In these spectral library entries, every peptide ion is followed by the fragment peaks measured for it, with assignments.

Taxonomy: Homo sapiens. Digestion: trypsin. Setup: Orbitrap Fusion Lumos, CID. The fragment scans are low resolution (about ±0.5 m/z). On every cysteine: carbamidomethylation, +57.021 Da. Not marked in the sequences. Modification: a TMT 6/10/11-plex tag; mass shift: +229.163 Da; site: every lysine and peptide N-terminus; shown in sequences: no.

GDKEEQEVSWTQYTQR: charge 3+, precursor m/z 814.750
355.06(71), 402.32(200) [b2], 444.96(199) [b4^2+], 446.43(75), 473.40(70), 495.54(122), 509.52(385) [b5^2+], 515.57(71),
559.54(108), 567.37(75) [y4], 573.54(259) [b6^2+], 624.14(249), 638.09(999) [b7^2+], 673.61(144), 678.54(72), 687.65(680) [b8^2+],
695.46(103) [y5], 697.67(71), 722.23(344) [b9-H2O^2+], 731.21(506) [b9^2+], 762.80(65), 767.83(71), 776.83(191), 779.45(62) [y6-NH3],
780.16(144), 783.15(181), 787.81(110), 794.57(119), 796.46(223) [y6], 797.42(167), 800.55(234), 801.48(100),
803.42(144), 806.06(67), 824.32(81) [b10^2+], 866.07(125), 875.08(129), 891.53(174), 892.50(87), 930.04(66),
938.92(224) [b12^2+], 982.59(161) [y7], 983.56(166), 996.26(467), 1020.47(134) [b13^2+], 1021.49(643) [y14^2+], 1049.46(82), 1061.86(77),
1069.61(363) [y8], 1070.70(437) [b14^2+], 1107.61(146), 1126.22(88), 1134.79(321) [b15^2+], 1135.90(173), 1143.31(821), 1144.45(562),
1145.09(280), 1145.69(103), 1168.64(132) [y9], 1169.60(177), 1297.63(63) [y10], 1298.65(78), 1425.76(71) [y11], 1426.70(96)
Confidence: 99%

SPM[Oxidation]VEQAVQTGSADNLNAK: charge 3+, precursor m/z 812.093
376.33(242) [y1], 395.26(37), 447.37(263) [y2], 459.29(47), 494.82(527) [b7^2+], 543.43(50), 544.43(396) [y3-NH3 or b8^2+], 560.14(96) [y9^2+],
561.41(556) [y3 or b3], 601.51(58) [y10-H2O^2+], 610.42(78) [y10^2+], 650.04(134) [b10-H2O^2+], 656.72(43), 657.48(32), 658.95(619) [b10^2+], 660.39(81) [b4],
665.68(109) [y11-H2O^2+], 674.53(291) [y4], 678.41(457) [b11-H2O^2+], 687.48(64) [b11^2+], 708.17(31), 713.06(41), 721.97(164) [b12-H2O^2+], 730.96(143) [b12^2+],
748.49(68), 757.51(283) [b13-H2O^2+], 780.23(63), 785.06(49), 788.59(185) [y5], 789.48(96), 791.53(42), 794.57(108),
800.50(746), 803.11(34), 872.23(59), 881.02(59) [b15^2+], 886.57(70) [y6-NH3], 903.60(536) [y6], 904.58(38) [y6 iso1], 917.51(77) [b6],
928.64(104) [b16-H2O^2+ or y16-H2O^2+], 937.61(999) [y16^2+ or b16^2+], 957.70(33) [y7-NH3], 974.67(174) [y7], 985.88(110), 988.57(188) [b7], 994.60(76) [b17^2+], 1021.33(135) [b18-H2O^2+],
1030.18(678) [b18^2+], 1061.68(147) [y8], 1087.67(444) [b8], 1088.67(39) [b8 iso1], 1100.68(64) [y9-H2O], 1101.67(66) [y9-NH3], 1118.71(230) [y9], 1201.72(43) [y10-H2O],
1202.73(36), 1215.69(217) [b9], 1219.71(105) [y10], 1316.73(77) [b10], 1329.80(53) [y11-H2O], 1330.76(51), 1347.78(65) [y11], 1373.80(34) [b11]
Confidence: 99%

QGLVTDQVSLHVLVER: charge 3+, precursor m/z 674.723
345.18(103), 376.61(233), 403.26(112) [y3], 433.35(77) [y7^2+], 473.38(117), 477.16(210) [y8^2+], 504.42(129), 505.50(91),
516.32(351) [y4], 517.36(130) [y4 iso1], 526.62(103) [y9^2+], 528.39(209) [b3], 529.30(101), 536.10(186) [b8^2+], 570.73(110), 579.54(123) [b9^2+],
581.68(296), 582.38(239), 590.68(284) [y10^2+], 614.18(132), 615.46(331) [y5], 616.46(183), 627.45(501) [b4], 628.49(188) [b4 iso1],
635.01(86), 638.85(74) [y11-H2O^2+], 642.54(92), 648.05(185) [y11^2+], 648.86(79), 653.82(999), 657.22(205), 658.47(86),
659.29(79), 663.26(212), 664.28(169), 666.04(270), 667.33(114), 669.20(106), 685.42(79), 690.83(84),
704.72(422) [b11^2+], 728.46(149) [b5], 729.55(100), 752.49(455) [y6], 753.61(428), 754.47(315), 810.93(293), 843.54(399) [b6],
844.51(243) [b6 iso1], 848.39(85), 860.52(231), 865.57(130) [y7], 866.63(134), 925.22(265), 933.25(116), 934.06(111),
952.58(432) [y8], 953.58(443) [b7-H2O], 971.63(237) [b7], 972.61(183) [b7 iso1], 1052.79(87), 1070.65(120) [b8], 1071.70(75) [b8 iso1], 1271.82(111)
Confidence: 99%

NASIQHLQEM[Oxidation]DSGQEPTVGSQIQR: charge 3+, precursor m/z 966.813
440.97(172) [b6^2+], 497.58(96) [b7^2+], 502.28(59) [b3], 561.57(210) [b8^2+], 615.45(95) [b4], 626.09(190) [b9^2+], 631.38(63) [y5], 667.57(68),
688.41(579) [y6], 689.38(205) [y6 iso1], 699.58(102) [b10^2+], 725.02(134), 743.52(289) [b5], 744.47(92) [b5 iso1], 748.21(52), 757.18(582) [b11^2+],
787.46(133) [y7], 791.68(133) [b12-H2O^2+], 800.65(175) [b12^2+], 820.15(67) [b13-H2O^2+], 829.24(127) [b13^2+], 837.66(65), 861.39(120), 880.58(168) [b6],
881.62(113) [b6 iso1], 893.23(427) [b14^2+], 916.91(61), 925.92(519), 933.99(93), 935.82(84), 940.04(449), 943.84(77),
945.89(987), 948.87(128), 949.56(102), 955.38(89), 957.81(388) [b15^2+], 985.63(999) [y9], 986.65(496) [y9 iso1], 993.68(150) [b7],
994.75(71) [b7 iso1], 1047.70(86) [b17-H2O^2+], 1056.77(107) [b17^2+], 1078.90(88) [y19^2+], 1092.53(63), 1096.92(107), 1097.62(236), 1106.48(389) [b18^2+],
1114.66(230) [y10], 1115.64(151) [y10 iso1], 1121.76(71) [b8], 1135.20(68), 1178.56(67), 1233.80(74), 1242.59(207), 1299.49(281),
1300.68(109), 1363.25(172), 1386.82(214) [y13], 1387.81(233), 1501.77(73) [y14], 1502.77(78) [y14 iso1], 1649.87(54), 1778.80(59)
Confidence: 99%

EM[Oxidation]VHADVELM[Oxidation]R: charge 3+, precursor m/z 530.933
339.77(21), 357.75(66), 371.70(89) [b4^2+], 407.32(29) [b5^2+], 432.86(20), 435.24(17), 459.18(18), 464.75(57) [b6^2+],
482.11(18), 488.33(107) [b2-H2O], 493.74(19), 495.37(15), 500.42(27), 503.72(33), 506.28(10), 509.72(999),
513.09(79), 514.27(26), 521.92(12), 525.03(43), 564.37(21) [y4], 578.85(33) [b8^2+], 599.42(10), 605.38(33) [b3],
635.34(14), 663.38(28) [y5], 708.83(12), 714.46(11), 717.03(10), 778.44(48) [y6], 785.51(15), 849.47(59) [y7]
Confidence: 99%

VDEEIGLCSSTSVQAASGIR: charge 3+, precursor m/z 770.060
345.26(185) [y3], 376.30(130), 432.27(305) [y4], 433.20(127), 493.55(198) [b7^2+], 503.30(163) [y5], 504.43(77), 528.13(63),
571.39(76), 572.40(63), 573.45(107), 574.41(195) [y6], 575.34(87) [y6 iso1], 651.31(96), 657.57(95), 660.57(66) [b10^2+],
662.65(99) [y13^2+], 702.45(558) [y7 or b4], 703.45(166), 727.12(93), 734.26(114), 736.74(310), 740.04(90), 743.61(66),
745.36(184) [b12-H2O^2+], 746.06(245), 748.20(67), 749.13(199), 750.16(111), 752.47(200), 753.65(77), 758.47(729),
795.27(554) [b13-H2O^2+ or y16-H2O^2+], 801.55(174) [y8], 802.52(91) [y8 iso1], 815.54(116) [b5], 816.39(65) [b5 iso1], 822.53(78), 846.26(67), 872.51(117) [b6],
886.37(106), 888.58(149) [y9], 889.65(111), 903.34(157), 904.01(572), 930.38(122), 938.92(120) [b16^2+], 939.54(610),
967.58(67) [b7-H2O], 974.09(133), 983.13(365), 985.59(208) [b7], 986.57(194), 989.83(165), 990.67(100), 1002.62(218),
1040.58(80), 1067.49(104) [b19^2+], 1068.11(999), 1076.16(149), 1077.77(85), 1145.73(66), 1146.60(69) [y12-NH3], 1607.85(104)
Confidence: 99%